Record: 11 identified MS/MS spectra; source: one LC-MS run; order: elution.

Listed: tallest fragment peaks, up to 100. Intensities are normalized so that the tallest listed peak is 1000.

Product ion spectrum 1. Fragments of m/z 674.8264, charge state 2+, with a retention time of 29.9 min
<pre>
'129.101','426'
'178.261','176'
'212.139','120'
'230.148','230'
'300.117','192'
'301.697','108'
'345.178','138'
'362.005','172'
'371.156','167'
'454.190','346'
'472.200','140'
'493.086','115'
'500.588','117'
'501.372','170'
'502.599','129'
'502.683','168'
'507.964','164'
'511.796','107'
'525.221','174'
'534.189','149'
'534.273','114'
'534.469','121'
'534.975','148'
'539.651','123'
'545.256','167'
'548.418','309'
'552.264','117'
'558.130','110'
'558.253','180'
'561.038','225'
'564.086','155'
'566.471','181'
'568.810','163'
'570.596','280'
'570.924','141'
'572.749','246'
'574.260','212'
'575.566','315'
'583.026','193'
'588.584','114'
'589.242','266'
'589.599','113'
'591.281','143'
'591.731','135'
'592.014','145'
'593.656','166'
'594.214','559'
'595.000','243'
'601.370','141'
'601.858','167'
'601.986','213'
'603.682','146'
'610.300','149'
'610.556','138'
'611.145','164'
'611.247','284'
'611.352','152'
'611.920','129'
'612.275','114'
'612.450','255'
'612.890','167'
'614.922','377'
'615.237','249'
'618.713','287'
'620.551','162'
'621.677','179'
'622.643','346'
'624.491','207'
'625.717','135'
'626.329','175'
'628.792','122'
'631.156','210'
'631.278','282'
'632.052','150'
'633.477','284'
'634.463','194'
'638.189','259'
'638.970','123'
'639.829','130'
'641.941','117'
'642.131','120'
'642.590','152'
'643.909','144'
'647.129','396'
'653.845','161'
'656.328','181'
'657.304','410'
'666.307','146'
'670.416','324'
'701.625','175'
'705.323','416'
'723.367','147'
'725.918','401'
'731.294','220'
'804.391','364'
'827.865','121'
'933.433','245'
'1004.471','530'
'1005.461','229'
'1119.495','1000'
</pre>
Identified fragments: 591.281 -> y6 | 705.323 -> y7 | 804.391 -> y8 | 933.433 -> y9 | 1004.471 -> y10 | 1119.495 -> y11 | 230.148 -> b2 | 345.178 -> b3 | 545.256 -> b5 | 574.260 -> y6-NH3 | 212.139 -> b2-H2O | 666.307 -> prec-NH3^2
Proposed peptide: TKDAEVNNGSSAR
Assignment confidence: confident, 99%
Modified residues: none
Backbone bonds with an ion: 6 of 12
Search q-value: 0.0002
Observed mass: 1347.638 Da

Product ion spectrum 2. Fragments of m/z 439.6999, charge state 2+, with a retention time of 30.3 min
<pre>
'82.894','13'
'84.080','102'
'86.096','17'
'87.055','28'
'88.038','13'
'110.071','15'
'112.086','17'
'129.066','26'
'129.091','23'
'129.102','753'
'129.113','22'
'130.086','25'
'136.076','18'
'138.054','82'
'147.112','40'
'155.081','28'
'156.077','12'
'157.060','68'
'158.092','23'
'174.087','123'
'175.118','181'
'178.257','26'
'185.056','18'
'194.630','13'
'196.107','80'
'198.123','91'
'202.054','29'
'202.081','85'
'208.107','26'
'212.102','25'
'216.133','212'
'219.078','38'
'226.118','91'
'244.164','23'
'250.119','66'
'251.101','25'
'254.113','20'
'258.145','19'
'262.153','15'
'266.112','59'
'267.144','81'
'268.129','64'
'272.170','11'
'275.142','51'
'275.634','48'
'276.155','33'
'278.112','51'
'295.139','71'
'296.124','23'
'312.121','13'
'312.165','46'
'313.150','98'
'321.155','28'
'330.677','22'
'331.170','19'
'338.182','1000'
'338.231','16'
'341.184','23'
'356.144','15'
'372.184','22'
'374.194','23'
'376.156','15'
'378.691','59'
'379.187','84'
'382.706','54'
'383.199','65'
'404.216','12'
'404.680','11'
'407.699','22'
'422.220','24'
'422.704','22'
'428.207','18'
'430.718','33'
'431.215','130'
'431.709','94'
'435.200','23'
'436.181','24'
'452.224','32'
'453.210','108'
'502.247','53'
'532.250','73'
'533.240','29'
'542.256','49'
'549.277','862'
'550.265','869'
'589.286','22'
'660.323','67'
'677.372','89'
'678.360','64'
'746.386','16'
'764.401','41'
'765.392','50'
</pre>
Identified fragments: 147.112 -> y1 | 276.155 -> y2 | 502.247 -> y4 | 589.286 -> y5 | 295.139 -> y5^2 | 660.323 -> y6 | 219.078 -> b2 | 129.102 -> y1-H2O | 130.086 -> y1-NH3 | 258.145 -> y2-H2O | 155.081 -> b2-CH4SO | 226.118 -> b3-CH4SO | 313.150 -> b4-CH4SO | 407.699 -> prec-CH4SO^2 | 84.080 -> immonium K-NH3
Proposed peptide: AM[Oxidation]ASPEEK
Assignment confidence: probable, 90%
Modified residues: oxidation on M2
Backbone bonds with an ion: 5 of 7
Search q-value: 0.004
Observed mass: 877.385 Da
Probably co-isolated: NSKPNYR, charge 2, m/z 439.73; its peaks: 175.118 -> y1 | 202.081 -> b2 | 338.182 -> y2 | 452.224 -> y3 | 549.277 -> y4 | 677.372 -> y5 | 764.401 -> y6

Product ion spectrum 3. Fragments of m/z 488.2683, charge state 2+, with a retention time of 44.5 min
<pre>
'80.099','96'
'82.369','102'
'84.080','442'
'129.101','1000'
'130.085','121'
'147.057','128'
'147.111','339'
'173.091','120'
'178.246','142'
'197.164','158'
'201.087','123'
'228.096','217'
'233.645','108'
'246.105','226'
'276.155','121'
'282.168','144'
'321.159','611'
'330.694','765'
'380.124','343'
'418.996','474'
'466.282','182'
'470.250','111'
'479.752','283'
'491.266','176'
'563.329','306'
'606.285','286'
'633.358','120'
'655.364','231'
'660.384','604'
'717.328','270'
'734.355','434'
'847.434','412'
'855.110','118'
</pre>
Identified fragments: 147.111 -> y1 | 321.159 -> y2 | 491.266 -> y4 | 606.285 -> y5 | 734.355 -> y6 | 847.434 -> y7 | 129.101 -> y1-H2O | 130.085 -> y1-NH3 | 717.328 -> y6-NH3 | 479.752 -> prec-NH3^2 | 84.080 -> immonium K-NH3
Proposed peptide: KLQDAVC[+71.0371]K
Assignment confidence: probable, 90%
Observed mass: 974.522 Da

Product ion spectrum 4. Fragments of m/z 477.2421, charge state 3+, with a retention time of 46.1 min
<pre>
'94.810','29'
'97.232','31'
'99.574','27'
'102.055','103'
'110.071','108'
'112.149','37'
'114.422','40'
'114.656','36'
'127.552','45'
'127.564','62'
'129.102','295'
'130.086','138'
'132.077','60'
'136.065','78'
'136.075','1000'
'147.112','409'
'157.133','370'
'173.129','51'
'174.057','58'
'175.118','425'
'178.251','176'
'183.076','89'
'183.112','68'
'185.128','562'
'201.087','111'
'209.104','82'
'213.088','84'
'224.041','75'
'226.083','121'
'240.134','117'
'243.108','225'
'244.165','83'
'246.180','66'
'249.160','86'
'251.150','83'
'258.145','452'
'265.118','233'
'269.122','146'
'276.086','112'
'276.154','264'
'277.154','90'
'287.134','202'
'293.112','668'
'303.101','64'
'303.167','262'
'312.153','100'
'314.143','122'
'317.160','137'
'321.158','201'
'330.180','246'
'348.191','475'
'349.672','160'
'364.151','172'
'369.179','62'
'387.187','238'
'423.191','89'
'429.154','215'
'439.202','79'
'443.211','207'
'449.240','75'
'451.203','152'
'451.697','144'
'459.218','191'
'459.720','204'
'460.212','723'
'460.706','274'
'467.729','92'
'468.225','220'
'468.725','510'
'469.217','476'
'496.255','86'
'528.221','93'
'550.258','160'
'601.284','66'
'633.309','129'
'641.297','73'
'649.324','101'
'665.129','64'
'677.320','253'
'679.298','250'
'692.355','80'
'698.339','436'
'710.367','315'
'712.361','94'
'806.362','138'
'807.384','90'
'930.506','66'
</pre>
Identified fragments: 175.118 -> y1 | 443.211 -> y3 | 601.284 -> y5 | 698.339 -> y6 | 349.672 -> y6^2 | 467.729 -> y8^2 | 209.104 -> b2 | 496.255 -> b5 | 633.309 -> b6 | 317.160 -> b6^2 | 459.218 -> y8-NH3^2 | 110.071 -> immonium H | 459.720 -> y8-NH3^2 13C
Proposed peptide: AHSISHVPGTHMR
Assignment confidence: probable, 90%
Modified residues: none
Backbone bonds with an ion: 7 of 12
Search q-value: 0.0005
Observed mass: 1428.704 Da

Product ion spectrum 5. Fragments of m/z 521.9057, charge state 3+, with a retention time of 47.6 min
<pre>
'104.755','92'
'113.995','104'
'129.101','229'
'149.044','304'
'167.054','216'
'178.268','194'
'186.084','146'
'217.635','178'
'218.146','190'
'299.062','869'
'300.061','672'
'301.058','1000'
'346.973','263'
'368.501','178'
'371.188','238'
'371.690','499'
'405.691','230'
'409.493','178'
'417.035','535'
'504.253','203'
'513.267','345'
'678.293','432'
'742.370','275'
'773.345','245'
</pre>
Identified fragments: 218.146 -> y2 | 678.293 -> y6 | 773.345 -> b6 | 129.101 -> y1-H2O
Proposed peptide: KEEEEQLSEEDAK
Assignment confidence: probable, 90%
Modified residues: none
Backbone bonds with an ion: 3 of 12
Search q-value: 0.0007
Observed mass: 1562.695 Da

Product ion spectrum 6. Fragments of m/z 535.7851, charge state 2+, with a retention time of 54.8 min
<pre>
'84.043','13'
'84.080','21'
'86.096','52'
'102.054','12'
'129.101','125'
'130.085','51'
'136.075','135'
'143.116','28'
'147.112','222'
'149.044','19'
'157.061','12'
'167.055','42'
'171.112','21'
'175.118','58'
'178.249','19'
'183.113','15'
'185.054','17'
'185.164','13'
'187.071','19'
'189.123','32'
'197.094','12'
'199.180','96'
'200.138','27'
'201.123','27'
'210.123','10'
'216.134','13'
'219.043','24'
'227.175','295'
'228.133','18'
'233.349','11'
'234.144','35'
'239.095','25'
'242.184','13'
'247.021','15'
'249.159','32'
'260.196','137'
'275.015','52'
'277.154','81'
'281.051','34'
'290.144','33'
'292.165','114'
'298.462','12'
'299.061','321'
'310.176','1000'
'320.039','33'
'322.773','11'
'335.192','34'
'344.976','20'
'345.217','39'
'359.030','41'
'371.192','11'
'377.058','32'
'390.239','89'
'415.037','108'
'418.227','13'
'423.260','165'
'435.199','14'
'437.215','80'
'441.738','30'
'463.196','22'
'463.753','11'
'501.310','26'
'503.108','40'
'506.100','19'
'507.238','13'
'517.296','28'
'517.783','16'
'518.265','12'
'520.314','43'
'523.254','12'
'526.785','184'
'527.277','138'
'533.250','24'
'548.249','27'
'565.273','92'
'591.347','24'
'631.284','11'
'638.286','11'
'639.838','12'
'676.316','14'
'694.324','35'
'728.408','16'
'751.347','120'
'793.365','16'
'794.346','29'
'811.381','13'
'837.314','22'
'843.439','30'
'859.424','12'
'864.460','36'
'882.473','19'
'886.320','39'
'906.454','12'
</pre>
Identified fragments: 147.112 -> y1 | 260.196 -> y2 | 423.260 -> y3 | 520.314 -> y4 | 591.347 -> y5 | 728.408 -> y6 | 843.439 -> y7 | 228.133 -> b2 | 811.381 -> b7 | 129.101 -> y1-H2O | 130.085 -> y1-NH3 | 242.184 -> y2-H2O | 210.123 -> b2-H2O | 463.196 -> b4-NH3 | 533.250 -> b5-H2O | 631.284 -> b6-NH3 | 793.365 -> b7-H2O | 794.346 -> b7-NH3 | 906.454 -> b8-H2O | 200.138 -> a2 | 526.785 -> prec-H2O^2 | 527.277 -> prec-NH3^2 | 84.043 -> immonium Q-NH3 | 84.080 -> immonium K-NH3 | 86.096 -> immonium L/I | 136.075 -> immonium Y
Proposed peptide: QVDHAPYLK
Assignment confidence: confident, 99%
Modified residues: none
Backbone bonds with an ion: 7 of 8
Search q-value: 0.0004
Observed mass: 1069.556 Da

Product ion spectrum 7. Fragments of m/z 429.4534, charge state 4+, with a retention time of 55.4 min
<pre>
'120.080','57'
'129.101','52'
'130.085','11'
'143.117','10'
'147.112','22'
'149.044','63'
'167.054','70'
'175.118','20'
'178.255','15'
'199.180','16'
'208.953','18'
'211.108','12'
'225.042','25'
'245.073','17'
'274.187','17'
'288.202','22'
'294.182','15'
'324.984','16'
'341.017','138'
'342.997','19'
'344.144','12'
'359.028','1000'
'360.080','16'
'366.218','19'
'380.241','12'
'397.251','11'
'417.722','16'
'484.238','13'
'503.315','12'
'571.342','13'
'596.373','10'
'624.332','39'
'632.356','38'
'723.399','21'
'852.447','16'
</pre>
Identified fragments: 147.112 -> y1 | 294.182 -> y2 | 624.332 -> y5 | 723.399 -> y6 | 852.447 -> y7 | 484.238 -> y8^2 | 129.101 -> y1-H2O | 130.085 -> y1-NH3 | 417.722 -> y7-H2O^2 | 120.080 -> immonium F
Proposed peptide: FKNEDNDEVSDKFK
Assignment confidence: probable, 90%
Modified residues: none
Backbone bonds with an ion: 6 of 13
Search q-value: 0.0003
Observed mass: 1713.784 Da

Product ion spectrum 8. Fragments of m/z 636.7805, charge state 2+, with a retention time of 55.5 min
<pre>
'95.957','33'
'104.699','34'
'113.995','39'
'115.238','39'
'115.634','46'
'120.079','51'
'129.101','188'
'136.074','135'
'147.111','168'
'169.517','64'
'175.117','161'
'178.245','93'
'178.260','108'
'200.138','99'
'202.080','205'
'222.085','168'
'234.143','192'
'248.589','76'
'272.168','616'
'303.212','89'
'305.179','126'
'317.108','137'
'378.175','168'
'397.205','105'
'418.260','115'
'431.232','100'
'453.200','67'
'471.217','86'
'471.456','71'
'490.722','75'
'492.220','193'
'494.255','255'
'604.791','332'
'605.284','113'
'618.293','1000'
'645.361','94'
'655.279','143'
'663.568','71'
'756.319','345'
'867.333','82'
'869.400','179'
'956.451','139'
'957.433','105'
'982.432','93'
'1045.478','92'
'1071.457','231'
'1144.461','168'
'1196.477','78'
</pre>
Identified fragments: 147.111 -> y1 | 378.175 -> y3 | 492.220 -> y4 | 655.279 -> y5 | 756.319 -> y6 | 869.400 -> y7 | 956.451 -> y8 | 1071.457 -> y9 | 202.080 -> b2 | 317.108 -> b3 | 129.101 -> y1-H2O | 136.074 -> immonium Y
Proposed peptide: SNDSLTYNC[+71.0371]GK
Assignment confidence: probable, 90%
Observed mass: 1271.546 Da

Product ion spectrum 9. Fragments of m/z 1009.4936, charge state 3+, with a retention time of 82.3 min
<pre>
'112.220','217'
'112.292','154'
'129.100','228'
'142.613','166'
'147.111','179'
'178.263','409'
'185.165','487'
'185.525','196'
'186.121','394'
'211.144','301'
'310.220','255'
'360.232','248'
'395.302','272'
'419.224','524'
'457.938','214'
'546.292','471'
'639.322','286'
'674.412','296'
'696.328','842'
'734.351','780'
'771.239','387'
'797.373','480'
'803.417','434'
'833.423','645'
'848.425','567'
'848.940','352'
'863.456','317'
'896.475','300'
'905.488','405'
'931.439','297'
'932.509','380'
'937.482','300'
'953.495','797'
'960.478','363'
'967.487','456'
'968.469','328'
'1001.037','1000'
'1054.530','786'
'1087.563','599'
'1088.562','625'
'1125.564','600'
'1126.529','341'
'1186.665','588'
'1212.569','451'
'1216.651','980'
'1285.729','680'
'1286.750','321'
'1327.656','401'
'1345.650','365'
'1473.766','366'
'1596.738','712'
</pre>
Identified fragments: 147.111 -> y1 | 419.224 -> y4 | 639.322 -> y6 | 696.328 -> y7 | 797.373 -> y8 | 967.487 -> y10 | 1054.530 -> y11 | 1125.564 -> y12 | 1212.569 -> y13 | 129.100 -> y1-H2O | 185.165 -> a2
Proposed peptide: LVSEGKPGILESDDLM[Oxidation]NSASGLTGGYGQSK
Assignment confidence: probable, 90%
Modified residues: oxidation on M16
Backbone bonds with an ion: 9 of 29
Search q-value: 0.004
Observed mass: 3025.459 Da

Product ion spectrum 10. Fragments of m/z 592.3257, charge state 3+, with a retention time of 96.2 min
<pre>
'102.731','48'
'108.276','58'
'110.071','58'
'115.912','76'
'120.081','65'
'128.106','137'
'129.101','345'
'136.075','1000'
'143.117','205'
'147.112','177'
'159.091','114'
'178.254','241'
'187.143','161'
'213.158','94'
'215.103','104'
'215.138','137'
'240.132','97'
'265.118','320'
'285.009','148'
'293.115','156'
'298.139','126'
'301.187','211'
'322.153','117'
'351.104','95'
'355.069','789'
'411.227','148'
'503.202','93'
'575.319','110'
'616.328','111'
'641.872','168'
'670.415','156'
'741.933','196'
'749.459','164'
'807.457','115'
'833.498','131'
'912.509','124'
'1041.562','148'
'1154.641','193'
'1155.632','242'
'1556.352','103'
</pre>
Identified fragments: 147.112 -> y1 | 749.459 -> y6 | 912.509 -> y7 | 1041.562 -> y8 | 1154.641 -> y9 | 641.872 -> y10^2 | 741.933 -> y12^2 | 293.115 -> b2 | 129.101 -> y1-H2O | 265.118 -> a2 | 136.075 -> immonium Y
Proposed peptide: YESLKLEYYNLLVK
Assignment confidence: confident, 99%
Modified residues: none
Backbone bonds with an ion: 7 of 13
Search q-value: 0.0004
Observed mass: 1773.955 Da

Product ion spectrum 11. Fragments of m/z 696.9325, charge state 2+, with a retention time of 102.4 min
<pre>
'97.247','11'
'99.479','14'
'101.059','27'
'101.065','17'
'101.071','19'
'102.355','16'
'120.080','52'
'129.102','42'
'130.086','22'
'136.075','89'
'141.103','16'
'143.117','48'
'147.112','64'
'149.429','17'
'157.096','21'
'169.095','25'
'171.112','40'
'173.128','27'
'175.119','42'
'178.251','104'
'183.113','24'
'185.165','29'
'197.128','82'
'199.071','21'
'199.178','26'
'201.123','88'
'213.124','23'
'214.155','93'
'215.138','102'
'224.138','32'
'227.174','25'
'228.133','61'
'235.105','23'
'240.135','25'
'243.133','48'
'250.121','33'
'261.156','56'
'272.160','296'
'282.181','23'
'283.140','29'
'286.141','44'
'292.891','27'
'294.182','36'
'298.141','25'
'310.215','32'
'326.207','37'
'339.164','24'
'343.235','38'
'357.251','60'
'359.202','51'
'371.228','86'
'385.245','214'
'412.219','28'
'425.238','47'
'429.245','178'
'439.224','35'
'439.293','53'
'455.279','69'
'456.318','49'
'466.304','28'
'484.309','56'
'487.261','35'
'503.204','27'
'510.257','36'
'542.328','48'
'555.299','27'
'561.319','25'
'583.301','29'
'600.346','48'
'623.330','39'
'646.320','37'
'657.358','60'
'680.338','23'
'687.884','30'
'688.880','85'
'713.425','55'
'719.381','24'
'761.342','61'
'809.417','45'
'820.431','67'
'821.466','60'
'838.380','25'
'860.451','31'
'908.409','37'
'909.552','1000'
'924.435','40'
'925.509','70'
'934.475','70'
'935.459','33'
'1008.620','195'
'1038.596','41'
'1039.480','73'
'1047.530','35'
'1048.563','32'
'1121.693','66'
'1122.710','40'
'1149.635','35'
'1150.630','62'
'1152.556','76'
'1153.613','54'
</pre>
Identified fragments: 175.119 -> y1 | 359.202 -> y3 | 487.261 -> y4 | 600.346 -> y5 | 713.425 -> y6 | 909.552 -> y8 | 455.279 -> y8^2 | 1008.620 -> y9 | 1121.693 -> y10 | 272.160 -> b3 | 385.245 -> b4 | 484.309 -> b5 | 466.304 -> b5-H2O | 357.251 -> a4 | 456.318 -> a5 | 101.071 -> immonium Q
Proposed peptide: TGLIVPVLLQPSR
Assignment confidence: confident, 98%
Modified residues: none
Backbone bonds with an ion: 8 of 12
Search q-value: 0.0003
Observed mass: 1391.850 Da

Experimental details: Sample conditions: organism: Saccharomyces cerevisiae. The proteins underwent trypsin digestion. Fragment ions were generated by HCD.